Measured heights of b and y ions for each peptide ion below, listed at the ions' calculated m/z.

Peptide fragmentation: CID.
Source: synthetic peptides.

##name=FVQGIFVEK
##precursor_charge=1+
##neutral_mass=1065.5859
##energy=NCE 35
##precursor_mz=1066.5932
m/z интенсивность отнесение
375.203 14 b3
375.224 14 y3
432.224 15 b4
522.292 97 y4
545.308 25 b5
635.376 19 y5
692.377 100 b6
692.398 100 y6
791.445 39 b7
820.456 32 y7
919.525 6 y8
920.488 33 b8
$$$$

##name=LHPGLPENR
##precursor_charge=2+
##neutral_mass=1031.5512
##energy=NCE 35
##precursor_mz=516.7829
m/z интенсивность отнесение
175.119 2 y1
203.116 1 b4^2+
251.150 47 b2
258.132 1 y4^2+
289.162 3 y2
308.184 1 b6^2+
343.185 1 y6^2+
348.203 1 b3
391.711 5 y7^2+
405.224 1 b4
418.204 1 y3
460.241 2 y8^2+
615.361 1 b6
628.341 1 y5
685.363 1 y6
744.404 3 b7
782.416 100 y7
858.447 1 b8
919.474 1 y8
$$$$

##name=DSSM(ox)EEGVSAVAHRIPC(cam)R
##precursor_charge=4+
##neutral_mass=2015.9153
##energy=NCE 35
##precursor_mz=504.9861
m/z интенсивность отнесение
168.078 1 y2^2+
175.119 10 y1
203.066 7 b2
216.605 1 y3^2+
234.467 1 y5^3+
273.147 1 y4^2+
280.154 2 y6^3+
290.098 2 b3
335.150 2 y2
336.855 6 y8^3+
351.197 4 y5^2+
360.535 3 y9^3+
419.727 16 y6^2+
422.568 13 y11^3+
432.202 9 y3
437.134 6 b4
441.575 26 y12^3+
455.245 37 y7^2+
484.589 39 y13^3+
491.553 50 b14^3+
504.780 1 y8^2+
527.604 26 y14^3+
540.298 20 y9^2+
545.286 9 y4
561.598 11 b16^3+
576.615 18 y15^3+
583.814 41 y10^2+
605.626 100 y16^3+
633.348 10 y11^2+
634.637 17 y17^3+
661.859 12 y12^2+
695.219 4 b6
701.388 5 y5
726.380 7 y13^2+
736.825 3 b14^2+
752.240 8 b7
790.902 7 y14^2+
793.367 1 b15^2+
838.446 1 y6
851.309 3 b8
864.419 1 y15^2+
909.484 1 y7
938.341 1 b9
951.451 1 y17^2+
1008.552 1 y8
1009.378 1 b10
1079.589 1 y9
1108.446 1 b11
$$$$

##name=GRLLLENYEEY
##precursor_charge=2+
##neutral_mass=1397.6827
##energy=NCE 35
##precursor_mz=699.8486
m/z интенсивность отнесение
214.130 1 b2
277.195 1 b5^2+
311.124 6 y2
327.214 1 b3
341.716 1 b6^2+
398.737 1 b7^2+
440.166 15 y3
440.298 15 b4
480.269 2 b8^2+
544.790 16 b9^2+
553.382 38 b5
603.230 7 y4
609.312 100 b10^2+
671.338 1 y10^2+
682.425 31 b6
717.273 6 y5
796.468 15 b7
846.315 11 y6
959.399 30 y7
959.531 30 b8
1072.483 2 y8
1088.573 45 b9
1185.567 2 y9
1217.616 26 b10
$$$$

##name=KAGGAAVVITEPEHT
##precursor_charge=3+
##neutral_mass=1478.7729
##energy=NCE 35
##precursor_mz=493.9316
m/z интенсивность отнесение
157.595 1 b4^2+
193.113 1 b5^2+
200.139 1 b2
228.632 1 b6^2+
242.114 9 y4^2+
257.124 3 y2
257.161 3 b3
278.166 2 b7^2+
306.635 2 y5^2+
314.182 1 b4
327.700 22 b8^2+
357.159 21 y6^2+
384.242 39 b9^2+
385.219 25 b5
386.167 1 y3
413.701 39 y7^2+
434.766 47 b10^2+
456.257 8 b6
463.235 15 y8^2+
483.220 100 y4
499.287 11 b11^2+
547.814 1 b12^2+
548.288 1 y10^2+
555.325 30 b7
612.262 40 y5
612.317 40 y12^2+
612.335 40 b13^2+
654.393 60 b8
676.346 1 y14^2+
680.865 6 b14^2+
713.310 67 y6
767.477 23 b9
826.394 16 y7
868.525 3 b10
925.463 1 y8
997.568 3 b11
1095.568 1 y10
$$$$

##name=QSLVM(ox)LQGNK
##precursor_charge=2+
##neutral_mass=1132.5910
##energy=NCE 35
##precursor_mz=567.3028
m/z интенсивность отнесение
216.098 1 b2
261.156 1 y2
280.164 1 y5^2+
318.177 13 y3
329.182 2 b3
353.681 1 y6^2+
403.215 6 y7^2+
428.250 3 b4
446.236 11 y4
459.758 3 y8^2+
503.273 1 y9^2+
559.320 100 y5
575.286 1 b5
688.370 2 b6
706.355 29 y6
805.424 9 y7
816.428 3 b7
873.450 1 b8
918.508 5 y8
987.493 1 b9
1005.540 1 y9
$$$$